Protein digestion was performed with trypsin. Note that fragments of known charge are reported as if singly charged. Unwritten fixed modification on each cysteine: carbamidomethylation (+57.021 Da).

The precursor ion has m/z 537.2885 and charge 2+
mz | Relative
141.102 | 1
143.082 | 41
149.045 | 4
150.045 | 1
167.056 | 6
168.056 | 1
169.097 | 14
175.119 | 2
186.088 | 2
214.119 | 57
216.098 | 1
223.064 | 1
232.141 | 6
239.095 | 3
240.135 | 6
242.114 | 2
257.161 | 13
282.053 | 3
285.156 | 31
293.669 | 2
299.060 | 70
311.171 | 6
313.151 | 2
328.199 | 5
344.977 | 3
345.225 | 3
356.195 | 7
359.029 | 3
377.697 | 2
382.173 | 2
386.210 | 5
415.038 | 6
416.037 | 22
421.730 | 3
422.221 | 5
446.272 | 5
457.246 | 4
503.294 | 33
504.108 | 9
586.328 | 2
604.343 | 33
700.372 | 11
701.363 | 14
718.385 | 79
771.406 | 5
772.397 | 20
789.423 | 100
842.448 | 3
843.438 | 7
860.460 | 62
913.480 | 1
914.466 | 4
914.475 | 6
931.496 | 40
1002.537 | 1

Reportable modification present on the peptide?
No reportable modification.

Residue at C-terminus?
Arginine, written R.

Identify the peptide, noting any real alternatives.
1. AAAAANTGTLGR (secure)

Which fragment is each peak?
789.423 = y8, 718.385 = y7, 860.460 = y9, 214.119 = b3, 143.082 = b2, 931.496 = y10, 604.343 = y6, 503.294 = y5, 285.156 = b4, 772.397 = y8-NH3, 701.363 = y7-NH3, 257.161 = a4, 700.372 = y7-H2O, 356.195 = b5, 843.438 = y9-NH3, 232.141 = y2, 328.199 = y3-NH3, 386.210 = y8-H2O(2+), 771.406 = y8-H2O, 446.272 = y4, 422.221 = y9-NH3(2+), 457.246 = y10-H2O(2+), 914.466 = y10-NH3, 421.730 = y9-H2O(2+), 345.225 = y3, 175.119 = y1, 186.088 = internal AN, 293.669 = y6-H2O(2+), 586.328 = y6-H2O, 913.480 = y10-H2O, 216.098 = internal NT, 1002.537 = y11

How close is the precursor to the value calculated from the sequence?
Calc. m/z 537.2885, error -0.1 ppm.

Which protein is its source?
SFRICE_001858 (SFRICE_001858, A0A2H1V7H1, Spodoptera frugiperda), residues 1022 to 1033; the same sequence is also encoded elsewhere (other genes: 2).

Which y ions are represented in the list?
y1, y2, y3, y4, y5, y6, y7, y8, y9, y10 and y11.